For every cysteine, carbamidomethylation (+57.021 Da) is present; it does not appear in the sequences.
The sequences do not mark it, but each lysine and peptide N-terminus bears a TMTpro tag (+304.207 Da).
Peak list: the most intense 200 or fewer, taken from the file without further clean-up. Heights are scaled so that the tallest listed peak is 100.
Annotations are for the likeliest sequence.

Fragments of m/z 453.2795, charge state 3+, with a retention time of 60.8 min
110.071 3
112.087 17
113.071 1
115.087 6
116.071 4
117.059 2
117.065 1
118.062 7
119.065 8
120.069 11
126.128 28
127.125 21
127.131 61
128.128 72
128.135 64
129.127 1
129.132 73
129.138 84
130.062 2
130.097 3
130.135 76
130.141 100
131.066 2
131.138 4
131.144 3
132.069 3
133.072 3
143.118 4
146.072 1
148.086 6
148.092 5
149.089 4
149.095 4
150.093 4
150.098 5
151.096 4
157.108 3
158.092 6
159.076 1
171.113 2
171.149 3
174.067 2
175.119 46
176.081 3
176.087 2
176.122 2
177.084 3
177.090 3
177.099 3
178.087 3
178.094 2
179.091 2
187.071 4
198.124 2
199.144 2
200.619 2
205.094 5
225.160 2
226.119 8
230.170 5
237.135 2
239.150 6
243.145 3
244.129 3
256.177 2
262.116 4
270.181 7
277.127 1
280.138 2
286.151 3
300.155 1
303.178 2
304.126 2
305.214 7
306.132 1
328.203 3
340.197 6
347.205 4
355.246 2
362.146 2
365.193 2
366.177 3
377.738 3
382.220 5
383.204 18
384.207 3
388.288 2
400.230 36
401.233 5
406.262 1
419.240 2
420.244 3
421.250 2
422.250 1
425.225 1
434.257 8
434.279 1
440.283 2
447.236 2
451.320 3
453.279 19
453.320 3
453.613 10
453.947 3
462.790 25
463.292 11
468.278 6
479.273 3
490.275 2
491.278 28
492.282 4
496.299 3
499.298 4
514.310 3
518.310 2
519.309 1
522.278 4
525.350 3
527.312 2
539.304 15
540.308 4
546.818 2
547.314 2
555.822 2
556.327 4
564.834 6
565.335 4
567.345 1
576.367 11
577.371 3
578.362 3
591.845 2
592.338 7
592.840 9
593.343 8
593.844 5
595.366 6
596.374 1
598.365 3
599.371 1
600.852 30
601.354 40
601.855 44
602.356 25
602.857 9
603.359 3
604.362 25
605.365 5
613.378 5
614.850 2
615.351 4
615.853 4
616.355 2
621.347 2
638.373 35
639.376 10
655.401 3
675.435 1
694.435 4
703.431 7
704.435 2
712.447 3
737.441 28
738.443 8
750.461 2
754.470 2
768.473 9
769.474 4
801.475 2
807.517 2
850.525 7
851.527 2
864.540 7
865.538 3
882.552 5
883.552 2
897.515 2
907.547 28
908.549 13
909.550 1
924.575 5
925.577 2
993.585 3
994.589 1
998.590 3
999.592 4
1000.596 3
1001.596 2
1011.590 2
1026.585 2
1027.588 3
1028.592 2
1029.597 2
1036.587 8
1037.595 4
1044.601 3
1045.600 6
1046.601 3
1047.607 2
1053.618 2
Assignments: 112.087 imm. R-NH3 | 126.128 tag reporter | 127.125 tag reporter | 127.131 tag reporter | 128.128 tag reporter | 128.135 tag reporter | 129.127 tag reporter | 129.132 tag reporter | 129.138 tag reporter | 130.135 tag reporter | 130.141 tag reporter | 131.138 tag reporter | 131.144 tag reporter | 143.118 int(GL-CO) | 157.108 y1-H2O | 158.092 y1-NH3 | 171.113 int(GL) | 171.149 int(VV-CO) | 175.119 y1 | 176.122 y1 13C | 198.124 int(PQ-CO) | 199.144 int(VV) | 200.619 y3^2 | 226.119 int(PQ) | 256.177 int(VR) | 270.181 int(GLV) | 286.151 y2-NH3 | 303.178 y2 | 305.214 cleaved tag | 328.203 y5^2 | 355.246 int(VVR) | 377.738 y6^2 | 382.220 y3-H2O | 383.204 y3-NH3 | 384.207 y3-NH3 13C | 400.230 y3 | 401.233 y3 13C | 406.262 a1 | 434.257 b1 | 434.279 y7^2 | 453.279 p^3 | 453.613 p^3 13C | 453.947 p^3 13C2 | 462.790 y8^2 | 463.292 y8^2 13C | 491.278 b2 | 492.282 b2 13C | 539.304 y4-NH3 | 540.308 y4-NH3 13C | 556.327 y4 | 576.367 a3 | 577.371 a3 13C | 604.362 b3 | 605.365 b3 13C | 638.373 y5-NH3 | 639.376 y5-NH3 13C | 655.401 y5 | 675.435 a4 | 703.431 b4 | 704.435 b4 13C | 737.441 y6-NH3 | 738.443 y6-NH3 13C | 754.470 y6 | 850.525 y7-NH3 | 851.527 y7-NH3 13C | 907.547 y8-NH3 | 908.549 y8-NH3 13C | 909.550 y8-NH3 13C2 | 924.575 y8 | 925.577 y8 13C
Proposed peptide: EGLVVRPQR (99%)
PTMs: only the fixed ones
Theoretical neutral mass: 1356.8162 Da
Mass error: +0.3 ppm
Intensity explained: 66%
Backbone bonds with an ion: 8 of 8
Organism: Homo sapiens

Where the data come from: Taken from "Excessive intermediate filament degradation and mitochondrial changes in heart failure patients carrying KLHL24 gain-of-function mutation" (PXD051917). The sample originates from Homo sapiens. The proteins underwent trypsin digestion. Peptides were fragmented with HCD and the spectra were recorded on Orbitrap Exploris 480.